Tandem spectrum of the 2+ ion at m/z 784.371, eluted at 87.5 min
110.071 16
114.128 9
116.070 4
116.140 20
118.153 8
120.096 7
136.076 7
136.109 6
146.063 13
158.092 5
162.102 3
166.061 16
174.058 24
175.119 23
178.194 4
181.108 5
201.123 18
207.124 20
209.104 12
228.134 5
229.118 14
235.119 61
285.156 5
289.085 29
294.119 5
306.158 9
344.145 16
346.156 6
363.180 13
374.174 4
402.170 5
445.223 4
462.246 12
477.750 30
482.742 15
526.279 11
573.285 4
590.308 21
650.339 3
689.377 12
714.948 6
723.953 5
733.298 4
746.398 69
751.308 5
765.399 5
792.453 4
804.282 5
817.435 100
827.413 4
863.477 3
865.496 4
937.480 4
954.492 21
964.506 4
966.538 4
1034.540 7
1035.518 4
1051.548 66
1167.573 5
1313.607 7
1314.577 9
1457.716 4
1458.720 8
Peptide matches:
1. (+42.01)-MDLDPHAGVQVGMR, confident, 99%
Modifications: acetylation on the N-terminus
Molecular formula: C65H106N20O21S2
Calculated mass: 1566.7283 Da
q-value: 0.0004
Protein: E3 ubiquitin-protein ligase MIB2 (Mib2, Q8R516)
Protein's organism: Mus musculus
Measured neutral mass: 1566.727 Da
Stretches of unproven order: none
Fragment ions:
817.435	y8
746.398	y7
1051.548	y10
235.119	internal PH
477.750	y9²⁺
289.085	b2
174.058	b1
175.119	y1
954.492	y9
590.308	y5
207.124	internal PH-CO
201.123	internal DL-CO
344.145	internal DLD
110.071	imm. H
229.118	internal DL
363.180	y3
146.063	a1
462.246	y4
689.377	y6
209.104	internal HA
526.279	y10²⁺
306.158	y2
346.156	y3-NH3
285.156	internal GVQ
158.092	y1-NH3
402.170	b3
751.308	b6
228.134	internal VQ
181.108	internal HA-CO
573.285	y5-NH3
374.174	a3
445.223	y4-NH3
733.298	b6-H2O

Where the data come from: The sample analysed here came from Mus musculus. Sample details: strain: C57BL/6; material: primary cortical neurons (embryonic, 7 days in vitro); medium: neurobasal medium with B27; extract: N-terminal peptide enrichment (TAILS); fraction: fraction 1. The peptides result from digestion with trypsin. The instrument in this experiment was LTQ Orbitrap; ions were fragmented by HCD.